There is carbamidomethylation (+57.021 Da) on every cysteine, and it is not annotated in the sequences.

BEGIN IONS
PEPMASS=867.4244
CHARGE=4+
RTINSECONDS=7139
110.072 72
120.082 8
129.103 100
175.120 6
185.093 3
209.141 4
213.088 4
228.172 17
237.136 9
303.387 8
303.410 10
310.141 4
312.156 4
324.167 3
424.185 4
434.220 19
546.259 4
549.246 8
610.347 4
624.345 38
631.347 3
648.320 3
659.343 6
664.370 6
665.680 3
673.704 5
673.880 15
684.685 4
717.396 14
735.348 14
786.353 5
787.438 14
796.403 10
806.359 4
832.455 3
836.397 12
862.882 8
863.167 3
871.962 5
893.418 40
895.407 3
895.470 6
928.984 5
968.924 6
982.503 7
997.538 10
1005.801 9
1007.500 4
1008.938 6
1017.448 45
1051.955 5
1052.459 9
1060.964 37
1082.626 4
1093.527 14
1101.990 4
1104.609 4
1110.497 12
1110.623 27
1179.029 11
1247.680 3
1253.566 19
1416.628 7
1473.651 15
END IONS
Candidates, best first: {"(-17.03)-QIVKPDVSFIHVSPPDNHGYCSLGTSVDCVR": "99%"}
Formula: C151H232N42O48S2
Calculated mass: 3465.6446 Da
Precursor mass error: +6.9 ppm
Matched intensity: 76%
Backbone bonds with an ion: 21 of 30
Protein match: GM14349p (anon-WO0153538.36, Q9VAC1)
Protein positions: 151-181
Organism: Drosophila melanogaster
Neutral mass: 3465.668 Da
Order not shown by the fragments: Q1-K4, P5-D6, V7-F9, P15-D16, S22-L23, C29-V30
Interpreted peaks: 175.120 = y1 +R; 434.220 = y3 +CV; 549.246 = y4 +D; 648.320 = y5 +V; 735.348 = y6 +S; 836.397 = y7 +T; 893.418 = y8 +G; 1093.527 = y10 +SL; 1253.566 = y11 +C; 1416.628 = y12 +Y; 1473.651 = y13 +G; 862.882 = y15(2+) +NH; 968.924 = y17(2+) +PD; 1017.448 = y18(2+) +P; 1060.964 = y19(2+) +S; 1110.497 = y20(2+) +V; 1179.029 = y21(2+) +H; 786.353 = y21(3+); 1005.801 = y27(3+); 664.370 = b6; 997.538 = b9 +VSF; 1110.623 = b10 +I; 1247.680 = b11 +H; 624.345 = b11(2+); 673.880 = b12(2+) +V; 717.396 = b13(2+) +S; 871.962 = b16(2+) +PPD; 928.984 = b17(2+) +N; 1008.938 = y18-NH3(2+); 1051.955 = y19-H2O(2+); 1052.459 = y19-NH3(2+); 1101.990 = y20-NH3(2+); 832.455 = b8-H2O; 1082.626 = a10; 863.167 = p-NH3(4+); 185.093 = int SP; 209.141 = int HV-CO; 213.088 = int PD; 228.172 = int VK; 237.136 = int HV; 310.141 = int PPD; 312.156 = int PDV; 324.167 = int HVS; 424.185 = int PPDN; 546.259 = int PDVSF; 659.343 = int PDVSFI; 110.072 = imm H; 120.082 = imm F

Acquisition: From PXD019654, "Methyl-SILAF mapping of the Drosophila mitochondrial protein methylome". Sample source (organism): Drosophila melanogaster. enzyme=trypsin. Fragmentation method: HCD.